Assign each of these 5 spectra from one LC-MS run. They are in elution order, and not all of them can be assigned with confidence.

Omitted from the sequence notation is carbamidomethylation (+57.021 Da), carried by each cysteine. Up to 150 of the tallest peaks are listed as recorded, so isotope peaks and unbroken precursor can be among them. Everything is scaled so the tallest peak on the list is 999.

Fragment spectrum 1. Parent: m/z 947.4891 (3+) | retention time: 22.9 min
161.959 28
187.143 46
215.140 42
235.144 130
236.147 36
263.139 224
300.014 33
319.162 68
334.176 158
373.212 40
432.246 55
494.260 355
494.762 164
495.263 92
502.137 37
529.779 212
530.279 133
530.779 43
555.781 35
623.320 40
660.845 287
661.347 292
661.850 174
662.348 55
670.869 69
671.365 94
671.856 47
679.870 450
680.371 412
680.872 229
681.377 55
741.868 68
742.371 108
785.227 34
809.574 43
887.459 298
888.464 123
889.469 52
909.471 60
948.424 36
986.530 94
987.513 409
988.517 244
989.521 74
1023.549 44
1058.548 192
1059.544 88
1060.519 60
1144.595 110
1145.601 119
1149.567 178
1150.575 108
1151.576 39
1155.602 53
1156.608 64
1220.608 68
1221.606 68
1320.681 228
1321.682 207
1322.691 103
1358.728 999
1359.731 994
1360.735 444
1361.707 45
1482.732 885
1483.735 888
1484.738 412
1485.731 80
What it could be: unknown
Precursor neutral mass: 2839.445 Da

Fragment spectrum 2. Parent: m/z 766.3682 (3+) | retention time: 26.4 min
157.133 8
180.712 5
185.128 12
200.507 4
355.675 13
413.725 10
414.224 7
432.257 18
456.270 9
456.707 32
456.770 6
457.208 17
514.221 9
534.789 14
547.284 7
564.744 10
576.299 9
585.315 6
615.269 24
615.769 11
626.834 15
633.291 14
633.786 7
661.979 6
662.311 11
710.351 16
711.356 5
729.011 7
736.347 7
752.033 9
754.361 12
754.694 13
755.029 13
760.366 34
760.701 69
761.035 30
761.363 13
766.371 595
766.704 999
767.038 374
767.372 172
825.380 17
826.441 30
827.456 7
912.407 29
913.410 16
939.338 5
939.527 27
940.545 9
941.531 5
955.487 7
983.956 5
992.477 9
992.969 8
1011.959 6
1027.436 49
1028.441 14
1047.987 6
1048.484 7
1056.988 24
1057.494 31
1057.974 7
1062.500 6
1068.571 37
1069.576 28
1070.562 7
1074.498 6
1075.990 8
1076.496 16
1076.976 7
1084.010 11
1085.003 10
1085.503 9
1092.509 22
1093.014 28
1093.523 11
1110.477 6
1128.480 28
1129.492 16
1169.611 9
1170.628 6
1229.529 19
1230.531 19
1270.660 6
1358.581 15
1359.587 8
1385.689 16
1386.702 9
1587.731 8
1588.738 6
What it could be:
#1 IAQ(deam)IRNEIETTDSDYDREK	0.90
#2 IAQIRN(deam)EIETTDSDYDREK	0.10
Source protein: Chaperonin GroEL (groL2, A0A0D8FWT3) | Location: 344-362 | Precursor neutral mass: 2296.083 Da | Residues the ladder does not order: I4-E7, R17-E18
Fragment matches (best match):
766.70: prec+++ iso1
766.37: prec+++
767.04: prec+++ iso2
767.37: prec+++ iso3
760.70: prec-NH3+++
1027.44: y8
1068.57: b9
760.37: prec-H2O+++
456.71: y7++
1057.49: y17++ iso1
761.04: prec-NH3+++ iso1
826.44: b7
912.41: y7
1069.58: b9 iso1
1128.48: y9
1093.01: y18++ iso1
939.53: b8
615.27: y10++
1056.99: y17++
1092.51: y18++
1229.53: y10
1230.53: y10 iso1
432.26: y3
825.38: y6
457.21: y7++ iso1
1076.50: b18++ iso1
1385.69: b12
710.35: y5
913.41: y7 iso1
1129.49: y9 iso1
1358.58: y11
626.83: b11-H2O++
1028.44: y8 iso1
534.79: b9++
761.36: prec-NH3+++ iso2
355.68: y5++
185.13: b2
1093.52: y18++ iso2
615.77: y10++ iso1
662.31: y16+++ iso1
564.74: y9++
413.73: b7++
576.30: b10-H2O++
1386.70: b12 iso1
992.48: y16++
514.22: y8++
1169.61: b10
1075.99: b18++
157.13: a2
1359.59: y11 iso1
414.22: b7++ iso1
547.28: y4
1048.48: y17-H2O++ iso1
585.32: b10++
1110.48: y9-H2O
661.98: y16+++
1047.99: y17-H2O++
1270.66: b11
983.96: y16-NH3++
711.36: y5 iso1

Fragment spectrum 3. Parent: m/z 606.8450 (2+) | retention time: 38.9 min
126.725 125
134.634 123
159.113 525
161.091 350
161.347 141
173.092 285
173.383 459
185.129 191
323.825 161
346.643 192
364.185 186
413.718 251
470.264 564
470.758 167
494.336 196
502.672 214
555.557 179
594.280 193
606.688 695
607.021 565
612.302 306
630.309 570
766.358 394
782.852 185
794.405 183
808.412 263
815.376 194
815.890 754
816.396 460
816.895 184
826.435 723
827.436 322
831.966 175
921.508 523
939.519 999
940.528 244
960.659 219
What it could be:
#1 TAADVTAPVLLAA	0.90
Source protein: Prolipoprotein diacylglyceryl transferase (lgt, A0A0D8FWM8) | Location: 117-129 | Precursor neutral mass: 1211.675 Da | Residues the ladder does not order: T1-A2, A3-A7, P8-V9
Fragment matches:
939.52: b10
826.44: b9
630.31: b7
921.51: b10-H2O
161.09: y2
827.44: b9 iso1
612.30: b7-H2O
173.09: b2
808.41: b9-H2O
940.53: b10 iso1
494.34: int PVLLA
185.13: int LA

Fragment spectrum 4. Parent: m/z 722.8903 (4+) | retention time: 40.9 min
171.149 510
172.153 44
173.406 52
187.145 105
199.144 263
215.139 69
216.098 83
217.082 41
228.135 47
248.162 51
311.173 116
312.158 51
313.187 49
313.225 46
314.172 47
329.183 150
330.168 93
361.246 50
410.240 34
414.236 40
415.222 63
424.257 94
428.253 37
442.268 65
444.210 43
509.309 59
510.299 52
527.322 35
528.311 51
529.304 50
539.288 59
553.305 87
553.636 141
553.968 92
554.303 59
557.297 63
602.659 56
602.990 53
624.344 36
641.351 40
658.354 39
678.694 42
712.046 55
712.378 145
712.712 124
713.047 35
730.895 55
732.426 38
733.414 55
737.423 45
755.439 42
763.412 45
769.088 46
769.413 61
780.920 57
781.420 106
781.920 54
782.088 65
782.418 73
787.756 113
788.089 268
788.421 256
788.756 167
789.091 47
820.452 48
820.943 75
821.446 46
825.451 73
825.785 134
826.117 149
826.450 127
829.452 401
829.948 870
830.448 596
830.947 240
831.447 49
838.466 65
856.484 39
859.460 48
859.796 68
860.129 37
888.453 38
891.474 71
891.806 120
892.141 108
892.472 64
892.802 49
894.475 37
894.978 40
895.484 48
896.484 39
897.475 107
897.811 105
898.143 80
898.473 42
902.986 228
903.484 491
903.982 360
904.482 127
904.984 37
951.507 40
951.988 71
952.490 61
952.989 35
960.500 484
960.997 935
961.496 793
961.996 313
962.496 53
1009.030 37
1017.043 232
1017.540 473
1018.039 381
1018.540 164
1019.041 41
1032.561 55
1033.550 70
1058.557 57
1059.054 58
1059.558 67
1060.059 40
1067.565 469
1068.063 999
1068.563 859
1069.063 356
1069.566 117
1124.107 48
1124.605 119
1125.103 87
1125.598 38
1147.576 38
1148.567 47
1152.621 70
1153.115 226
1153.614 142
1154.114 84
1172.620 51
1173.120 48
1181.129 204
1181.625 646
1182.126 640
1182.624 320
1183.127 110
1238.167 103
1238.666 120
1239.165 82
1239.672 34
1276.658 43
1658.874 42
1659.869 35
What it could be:
#1 VVNTLGGITIDFPTALKDHYSGLN(deam)ITK	0.85
Source protein: Putative transcriptional regulator YvhJ (yvhJ, A0A0D8FXJ1) | Location: 191-217 | Precursor neutral mass: 2887.532 Da | Residues the ladder does not order: A15-L16, H19-Y20, S21-N24, T26-K27
Fragment matches:
1068.06: y19++
961.00: y17++
829.95: y15++
1068.56: y19++ iso1
961.50: y17++ iso1
1181.63: y22++
1182.13: y22++ iso1
830.45: y15++ iso1
171.15: a2
903.48: y16++
1017.54: y18++
1018.04: y18++ iso1
903.98: y16++ iso1
1069.06: y19++ iso2
1182.62: y22++ iso2
962.00: y17++ iso2
788.09: y22+++
199.14: b2
788.42: y22+++ iso1
830.95: y15++ iso2
1153.12: y21++
788.76: y22+++ iso2
1018.54: y18++ iso2
329.18: int NTL
826.12: y23+++ iso1
712.38: y19+++
1153.61: y21++ iso1
553.64: y15+++
825.79: y23+++
826.45: y23+++ iso2
904.48: y16++ iso2
712.71: y19+++ iso1
1238.67: y23++ iso1
1124.61: y20++
1069.57: y19++ iso3
311.17: int NTL-H2O
1183.13: y22++ iso3
897.48: y25+++
781.42: y14++
897.81: y25+++ iso1
187.15: int TL-CO
1238.17: y23++
330.17: int TID
553.97: y15+++ iso1
1125.10: y20++ iso1
1154.11: y21++ iso2
216.10: int NT
1239.17: y23++ iso2
898.14: y25+++ iso2
820.94: y15-H2O++
782.42: y14++ iso2
951.99: y17-H2O++
1033.55: y9
215.14: int TL
859.80: y24+++ iso1
838.47: b9-NH3
952.49: y17-H2O++ iso1
509.31: b5-H2O
554.30: y15+++ iso2
602.66: y16+++
730.90: y13++
733.41: y7
781.92: y14++ iso1
602.99: y16+++ iso1
962.50: y17++ iso3
510.30: b5-NH3
248.16: y2
1172.62: y22-H2O++
312.16: int TID-H2O
361.25: y3
831.45: y15++ iso3
313.19: b3
1173.12: y22-H2O++ iso1
895.48: y16-H2O++ iso2
859.46: y24+++
228.14: int LGG
1148.57: y10
789.09: y22+++ iso3
821.45: y15-H2O++ iso1
769.09: y21+++
313.23: int ALK
737.42: b8-NH3
172.15: a2 iso1
1276.66: y11
898.47: y25+++ iso3
1658.87: y15
678.69: y18+++
1019.04: y18++ iso3
894.98: y16-H2O++ iso1
414.24: b4
1125.60: y20++ iso2
904.98: y16++ iso3
428.25: int VNTL
894.48: y16-H2O++
860.13: y24+++ iso2
1009.03: y18-NH3++
624.34: b7-NH3
1659.87: y15 iso1
952.99: y17-H2O++ iso2
527.32: b5
713.05: y19+++ iso2
1239.67: y23++ iso3

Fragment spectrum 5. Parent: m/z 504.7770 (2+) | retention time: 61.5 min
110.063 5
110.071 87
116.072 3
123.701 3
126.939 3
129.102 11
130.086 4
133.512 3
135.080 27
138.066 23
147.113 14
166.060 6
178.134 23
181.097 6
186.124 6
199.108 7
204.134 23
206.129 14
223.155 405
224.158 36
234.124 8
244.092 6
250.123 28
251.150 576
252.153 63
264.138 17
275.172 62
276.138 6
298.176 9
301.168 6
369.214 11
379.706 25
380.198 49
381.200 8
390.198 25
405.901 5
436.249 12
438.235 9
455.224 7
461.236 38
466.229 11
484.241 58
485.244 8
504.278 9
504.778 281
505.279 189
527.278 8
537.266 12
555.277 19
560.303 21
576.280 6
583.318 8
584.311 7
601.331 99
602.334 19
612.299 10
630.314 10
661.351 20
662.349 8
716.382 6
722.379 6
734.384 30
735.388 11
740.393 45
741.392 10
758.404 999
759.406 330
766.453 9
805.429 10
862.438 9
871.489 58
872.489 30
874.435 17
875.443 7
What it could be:
#1 HLPTVADAGK	0.99
Source protein: Uncharacterized protein (FEAC_09450, A0A0D8FVC6) | Location: 660-669 | Precursor neutral mass: 1007.539 Da | Residues the ladder does not order: none
Fragment matches:
758.40: y8
251.15: b2
223.16: a2
759.41: y8 iso1
504.78: prec++
505.28: prec++ iso1
110.07: immonium H
252.15: b2 iso1
275.17: y3
871.49: y9
484.24: int PTVAD
740.39: y8-H2O
461.24: y5
224.16: a2 iso1
734.38: b7
872.49: y9 iso1
379.71: y8++
390.20: y4
204.13: y2
560.30: y6
661.35: y7
555.28: int PTVADA
147.11: y1
436.25: y9++
369.21: int PTVA
129.10: y1-H2O
735.39: b7 iso1
741.39: y8-H2O iso1
862.44: b9
298.18: int PTV
485.24: int PTVAD iso1
662.35: y7 iso1
199.11: int PT
181.10: int PT-H2O
186.12: y2-H2O
244.09: int DAG
130.09: y1-NH3

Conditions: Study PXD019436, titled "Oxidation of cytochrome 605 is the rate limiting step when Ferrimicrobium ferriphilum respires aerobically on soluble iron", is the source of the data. Biological source: Ferrimicrobium acidiphilum DSM 19497. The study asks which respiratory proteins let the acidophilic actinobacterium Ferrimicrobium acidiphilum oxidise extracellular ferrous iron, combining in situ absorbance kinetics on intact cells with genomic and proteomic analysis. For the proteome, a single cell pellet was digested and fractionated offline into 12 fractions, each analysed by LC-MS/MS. Digestion enzyme: trypsin. Instrument: Orbitrap Fusion; fragmentation: HCD.